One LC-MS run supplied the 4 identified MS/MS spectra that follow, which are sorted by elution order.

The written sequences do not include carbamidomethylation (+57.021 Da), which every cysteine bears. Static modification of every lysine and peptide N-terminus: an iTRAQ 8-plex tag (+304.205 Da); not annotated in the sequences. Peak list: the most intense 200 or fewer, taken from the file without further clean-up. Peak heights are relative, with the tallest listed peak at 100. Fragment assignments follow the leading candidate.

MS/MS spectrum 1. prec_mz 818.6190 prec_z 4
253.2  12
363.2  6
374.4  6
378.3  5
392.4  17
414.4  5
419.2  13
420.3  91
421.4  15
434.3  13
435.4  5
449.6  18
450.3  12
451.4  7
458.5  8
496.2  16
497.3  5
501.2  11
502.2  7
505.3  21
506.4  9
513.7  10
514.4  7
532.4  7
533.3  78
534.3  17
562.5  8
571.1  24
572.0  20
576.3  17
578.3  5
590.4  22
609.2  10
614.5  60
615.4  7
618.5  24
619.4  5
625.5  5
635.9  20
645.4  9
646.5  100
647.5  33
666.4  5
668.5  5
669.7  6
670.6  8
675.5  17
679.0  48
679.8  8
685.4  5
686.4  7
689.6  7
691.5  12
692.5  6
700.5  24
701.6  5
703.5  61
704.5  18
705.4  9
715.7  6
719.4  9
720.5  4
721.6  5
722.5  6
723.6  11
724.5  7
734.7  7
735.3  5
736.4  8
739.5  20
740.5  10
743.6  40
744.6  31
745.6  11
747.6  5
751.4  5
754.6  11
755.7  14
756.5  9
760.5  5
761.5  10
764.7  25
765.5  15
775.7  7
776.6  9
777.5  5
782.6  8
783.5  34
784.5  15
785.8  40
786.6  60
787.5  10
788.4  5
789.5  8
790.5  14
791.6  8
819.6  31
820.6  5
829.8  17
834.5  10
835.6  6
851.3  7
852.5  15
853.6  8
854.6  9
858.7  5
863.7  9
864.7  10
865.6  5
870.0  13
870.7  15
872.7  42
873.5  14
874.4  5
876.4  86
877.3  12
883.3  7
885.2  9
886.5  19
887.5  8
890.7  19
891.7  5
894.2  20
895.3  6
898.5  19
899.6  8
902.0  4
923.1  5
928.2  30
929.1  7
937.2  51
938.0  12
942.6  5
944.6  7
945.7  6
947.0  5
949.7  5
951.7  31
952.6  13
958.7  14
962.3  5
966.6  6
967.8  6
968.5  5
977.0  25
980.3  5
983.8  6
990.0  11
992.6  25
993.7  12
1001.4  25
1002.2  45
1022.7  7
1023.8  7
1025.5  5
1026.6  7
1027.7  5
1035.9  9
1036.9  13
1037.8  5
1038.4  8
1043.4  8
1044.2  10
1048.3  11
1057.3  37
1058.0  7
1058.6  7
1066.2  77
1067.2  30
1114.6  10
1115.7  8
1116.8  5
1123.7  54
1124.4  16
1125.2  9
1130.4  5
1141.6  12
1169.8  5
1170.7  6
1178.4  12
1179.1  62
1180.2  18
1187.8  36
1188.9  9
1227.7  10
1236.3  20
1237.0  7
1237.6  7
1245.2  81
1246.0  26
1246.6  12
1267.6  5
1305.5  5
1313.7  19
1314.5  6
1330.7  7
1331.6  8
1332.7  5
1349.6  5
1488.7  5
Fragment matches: 576.3 is y6; 739.5 is y7; 886.5 is y8; 1170.7 is y10; 1227.7 is y11; 614.5 is y11²⁺; 679.0 is y12²⁺; 743.6 is y13²⁺; 872.7 is y15²⁺; 937.2 is y16²⁺; 1066.2 is y18²⁺; 1123.7 is y19²⁺; 1187.8 is y20²⁺; 1245.2 is y21²⁺; 1313.7 is y22²⁺; 876.4 is y22³⁺; 951.7 is y24³⁺; 420.3 is b1; 533.3 is b2; 646.5 is b3; 783.5 is b4; 898.5 is b5; 1026.6 is b6; 1141.6 is b7; 635.9 is b8²⁺; 700.5 is b9²⁺; 894.2 is b12²⁺; 958.7 is b13²⁺; 618.5 is a3; 392.4 is b4²⁺ or a1; 505.3 is y5 or a2; 421.4 is b1 13C; 534.3 is b2 13C; 647.5 is b3 13C; 740.5 is y7 13C; 784.5 is b4 13C; 887.5 is y8 13C; 899.6 is b5 13C; 1027.7 is b6 13C
Best candidate: DLIHDQDEEEEEEEGQRFYAGGSER
Certainty: 0.99
Modifications: only the fixed ones | Explained intensity: 42% | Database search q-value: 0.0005

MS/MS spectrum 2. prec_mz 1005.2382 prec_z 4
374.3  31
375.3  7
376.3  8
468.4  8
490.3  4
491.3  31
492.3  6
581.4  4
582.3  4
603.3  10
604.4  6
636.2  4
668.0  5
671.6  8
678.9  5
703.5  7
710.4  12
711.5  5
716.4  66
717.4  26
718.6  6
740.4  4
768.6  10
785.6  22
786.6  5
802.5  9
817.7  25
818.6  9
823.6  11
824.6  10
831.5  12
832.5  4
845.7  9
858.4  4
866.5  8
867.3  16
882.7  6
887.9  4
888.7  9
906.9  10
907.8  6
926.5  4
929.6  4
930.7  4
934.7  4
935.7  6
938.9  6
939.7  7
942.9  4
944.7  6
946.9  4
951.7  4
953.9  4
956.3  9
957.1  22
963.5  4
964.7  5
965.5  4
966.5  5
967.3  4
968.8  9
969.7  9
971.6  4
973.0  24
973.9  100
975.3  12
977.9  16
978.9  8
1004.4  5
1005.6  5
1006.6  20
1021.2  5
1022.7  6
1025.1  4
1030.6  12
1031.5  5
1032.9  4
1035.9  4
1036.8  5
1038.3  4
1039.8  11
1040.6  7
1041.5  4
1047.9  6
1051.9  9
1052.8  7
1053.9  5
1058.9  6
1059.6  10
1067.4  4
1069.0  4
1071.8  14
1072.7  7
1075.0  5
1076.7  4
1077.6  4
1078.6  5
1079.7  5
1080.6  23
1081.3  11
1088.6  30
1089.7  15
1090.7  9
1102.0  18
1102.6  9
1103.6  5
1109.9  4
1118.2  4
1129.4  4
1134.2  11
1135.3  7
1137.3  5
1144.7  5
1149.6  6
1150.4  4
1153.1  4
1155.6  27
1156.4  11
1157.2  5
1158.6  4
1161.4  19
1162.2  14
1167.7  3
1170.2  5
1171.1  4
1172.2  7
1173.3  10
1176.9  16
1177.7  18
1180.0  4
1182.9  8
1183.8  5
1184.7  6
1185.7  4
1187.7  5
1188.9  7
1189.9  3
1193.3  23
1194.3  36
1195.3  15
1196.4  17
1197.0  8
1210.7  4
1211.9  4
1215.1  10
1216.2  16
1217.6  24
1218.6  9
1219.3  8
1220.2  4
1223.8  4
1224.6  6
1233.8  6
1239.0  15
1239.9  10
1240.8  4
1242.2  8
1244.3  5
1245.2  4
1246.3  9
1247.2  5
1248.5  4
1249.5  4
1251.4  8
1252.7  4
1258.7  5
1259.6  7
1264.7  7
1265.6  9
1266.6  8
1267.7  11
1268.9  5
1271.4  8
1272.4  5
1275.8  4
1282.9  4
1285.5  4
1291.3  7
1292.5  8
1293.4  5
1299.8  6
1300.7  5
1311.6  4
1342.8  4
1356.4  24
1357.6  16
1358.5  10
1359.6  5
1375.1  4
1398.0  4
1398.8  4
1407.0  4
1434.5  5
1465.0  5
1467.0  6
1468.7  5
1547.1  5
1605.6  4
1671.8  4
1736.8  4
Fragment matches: 374.3 is y4; 603.3 is y7; 716.4 is y8; 831.5 is y9; 1088.6 is y12; 1259.6 is y14; 1071.8 is y23²⁺; 1193.3 is y25²⁺; 1051.9 is y32³⁺; 376.3 is b1; 491.3 is b2; 866.5 is b5; 817.7 is b12²⁺; 977.9 is b25³⁺; 926.5 is y10-H2O; 375.3 is y4 13C; 492.3 is b2 13C; 717.4 is y8 13C; 832.5 is y9 13C; 1089.7 is y12 13C
Best candidate: ADLM(+15.99)DRLQAALDNEAGGRPAM(+15.99)EPGNGSLDLGGDAAGR
Certainty: 0.99
Modifications: oxidation on M4 and oxidation on M21 | Explained intensity: 20% | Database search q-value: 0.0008

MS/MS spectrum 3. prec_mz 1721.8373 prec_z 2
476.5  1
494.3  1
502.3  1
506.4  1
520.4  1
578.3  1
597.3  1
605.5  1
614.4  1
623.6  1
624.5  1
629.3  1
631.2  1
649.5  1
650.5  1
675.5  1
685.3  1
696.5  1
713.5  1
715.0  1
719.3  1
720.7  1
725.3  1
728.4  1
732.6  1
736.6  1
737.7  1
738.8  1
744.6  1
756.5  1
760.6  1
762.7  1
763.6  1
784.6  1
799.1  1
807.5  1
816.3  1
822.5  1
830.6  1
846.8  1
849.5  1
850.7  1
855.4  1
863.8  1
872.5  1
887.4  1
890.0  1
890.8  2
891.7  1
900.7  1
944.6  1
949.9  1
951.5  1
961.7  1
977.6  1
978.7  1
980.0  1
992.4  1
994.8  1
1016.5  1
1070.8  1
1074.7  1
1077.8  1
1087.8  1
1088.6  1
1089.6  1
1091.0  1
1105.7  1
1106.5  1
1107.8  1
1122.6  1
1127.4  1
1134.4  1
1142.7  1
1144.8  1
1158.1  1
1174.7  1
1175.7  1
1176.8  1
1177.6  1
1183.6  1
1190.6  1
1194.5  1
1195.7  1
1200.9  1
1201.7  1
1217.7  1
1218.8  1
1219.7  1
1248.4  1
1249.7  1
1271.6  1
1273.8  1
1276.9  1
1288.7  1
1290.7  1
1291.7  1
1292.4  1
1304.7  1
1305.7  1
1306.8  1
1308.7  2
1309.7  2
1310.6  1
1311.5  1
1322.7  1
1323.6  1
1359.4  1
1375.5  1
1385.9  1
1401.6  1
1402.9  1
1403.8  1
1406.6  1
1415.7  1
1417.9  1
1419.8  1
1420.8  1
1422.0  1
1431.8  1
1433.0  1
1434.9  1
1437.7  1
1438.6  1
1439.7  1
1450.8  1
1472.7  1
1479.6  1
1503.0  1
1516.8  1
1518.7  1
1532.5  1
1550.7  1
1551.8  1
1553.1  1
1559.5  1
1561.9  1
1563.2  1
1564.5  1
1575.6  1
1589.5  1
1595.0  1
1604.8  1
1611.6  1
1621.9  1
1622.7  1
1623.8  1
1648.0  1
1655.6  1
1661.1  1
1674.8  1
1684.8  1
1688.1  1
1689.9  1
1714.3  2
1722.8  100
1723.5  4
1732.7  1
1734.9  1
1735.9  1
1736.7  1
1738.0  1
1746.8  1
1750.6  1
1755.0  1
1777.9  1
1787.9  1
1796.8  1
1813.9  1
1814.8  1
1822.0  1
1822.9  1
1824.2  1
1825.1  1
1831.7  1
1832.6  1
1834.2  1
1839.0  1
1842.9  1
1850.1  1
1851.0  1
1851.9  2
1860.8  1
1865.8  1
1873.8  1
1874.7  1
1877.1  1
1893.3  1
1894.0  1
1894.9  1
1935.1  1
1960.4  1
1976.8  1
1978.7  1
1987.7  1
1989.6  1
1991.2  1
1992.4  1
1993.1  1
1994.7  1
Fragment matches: 494.3 is y4; 736.6 is y6; 849.5 is y7; 978.7 is y8; 1107.8 is y9; 1194.5 is y10; 1308.7 is y11; 1437.7 is y12; 1550.7 is y13; 1621.9 is y14; 520.4 is b2; 649.5 is b3; 977.6 is b6; 1105.7 is b7; 1218.8 is b8; 1305.7 is b9; 1822.0 is b13; 719.3 is y6-NH3; 1089.6 is y9-H2O; 1177.6 is y10-NH3; 1604.8 is y14-NH3; 502.3 is b2-H2O; 631.2 is b3-H2O; 744.6 is b4-H2O; 872.5 is b5-H2O; 1201.7 is b8-NH3; 1288.7 is b9-NH3; 1415.7 is b10-H2O; 1689.9 is b12-H2O; 650.5 is b3 13C; 850.7 is y7 13C; 1219.7 is b8 13C; 1306.8 is b9 13C; 1309.7 is y11 13C; 1438.6 is y12 13C; 1551.8 is y13 13C
Best candidate: SQELQSQLSQCNNALENSEELLEFATR
Certainty: 0.99
Modifications: only the fixed ones | Explained intensity: 10% | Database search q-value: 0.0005

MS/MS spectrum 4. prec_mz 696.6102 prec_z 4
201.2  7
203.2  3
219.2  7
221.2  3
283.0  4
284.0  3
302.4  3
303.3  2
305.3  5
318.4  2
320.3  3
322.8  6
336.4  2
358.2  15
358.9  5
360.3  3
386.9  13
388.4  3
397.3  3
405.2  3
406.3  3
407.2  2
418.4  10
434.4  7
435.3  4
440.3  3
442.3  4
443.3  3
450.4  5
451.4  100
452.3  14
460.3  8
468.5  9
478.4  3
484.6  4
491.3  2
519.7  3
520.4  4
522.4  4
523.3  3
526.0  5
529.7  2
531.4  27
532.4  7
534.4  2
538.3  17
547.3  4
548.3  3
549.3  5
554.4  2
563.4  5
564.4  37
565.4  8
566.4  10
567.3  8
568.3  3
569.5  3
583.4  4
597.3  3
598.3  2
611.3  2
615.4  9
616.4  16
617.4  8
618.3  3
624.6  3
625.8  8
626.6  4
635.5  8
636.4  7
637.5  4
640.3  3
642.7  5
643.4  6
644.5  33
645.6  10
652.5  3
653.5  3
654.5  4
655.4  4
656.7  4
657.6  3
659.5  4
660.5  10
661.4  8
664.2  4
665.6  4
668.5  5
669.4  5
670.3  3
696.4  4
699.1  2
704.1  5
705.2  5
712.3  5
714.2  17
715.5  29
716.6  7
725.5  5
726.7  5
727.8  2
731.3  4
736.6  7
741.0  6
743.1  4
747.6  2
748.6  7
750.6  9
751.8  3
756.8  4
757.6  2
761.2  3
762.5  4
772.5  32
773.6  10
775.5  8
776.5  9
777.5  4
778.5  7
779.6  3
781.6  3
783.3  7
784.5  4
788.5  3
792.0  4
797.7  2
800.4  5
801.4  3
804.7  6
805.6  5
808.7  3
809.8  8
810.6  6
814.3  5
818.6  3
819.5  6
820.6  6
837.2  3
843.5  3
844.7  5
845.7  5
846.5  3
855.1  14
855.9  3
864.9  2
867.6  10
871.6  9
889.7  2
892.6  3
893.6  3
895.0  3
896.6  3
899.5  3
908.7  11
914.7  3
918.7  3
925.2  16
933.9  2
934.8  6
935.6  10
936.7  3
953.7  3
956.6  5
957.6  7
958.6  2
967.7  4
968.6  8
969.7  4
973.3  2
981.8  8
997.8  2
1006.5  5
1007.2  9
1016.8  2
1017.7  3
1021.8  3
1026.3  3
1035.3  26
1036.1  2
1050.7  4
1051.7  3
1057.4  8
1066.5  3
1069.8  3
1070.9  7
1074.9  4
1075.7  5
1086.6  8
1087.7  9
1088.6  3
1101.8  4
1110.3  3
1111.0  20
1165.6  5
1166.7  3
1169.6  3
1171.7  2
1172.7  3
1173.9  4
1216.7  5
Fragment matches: 451.4 is y1; 867.6 is y11²⁺; 925.2 is y12²⁺; 1035.3 is y14²⁺; 418.4 is b1; 531.4 is b2; 644.5 is b3; 715.5 is b4; 772.5 is b5; 386.9 is b5²⁺; 935.6 is b6; 468.5 is b6²⁺; 1050.7 is b7; 1165.6 is b8; 714.2 is b10²⁺; 616.4 is a3; 452.3 is y1 13C; 532.4 is b2 13C; 645.6 is b3 13C; 716.6 is b4 13C; 773.6 is b5 13C; 936.7 is b6 13C; 1166.7 is b8 13C
Best candidate: LLLAGYDDFNCNIWDAM(+15.99)K
Certainty: 0.85
Modifications: oxidation on M17 | Explained intensity: 32% | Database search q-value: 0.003

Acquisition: Material from Rattus rattus was analysed. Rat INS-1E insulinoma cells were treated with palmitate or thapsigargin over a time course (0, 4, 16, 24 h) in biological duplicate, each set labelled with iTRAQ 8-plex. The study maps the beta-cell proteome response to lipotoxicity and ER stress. Conditions of this sample: material: INS-1E insulinoma cells; strain: INS-1E. Protein digestion was performed with trypsin. The instrument in this experiment was LTQ Orbitrap Velos; ions were fragmented by CID. MS2 resolution: low (0.5 m/z tolerance).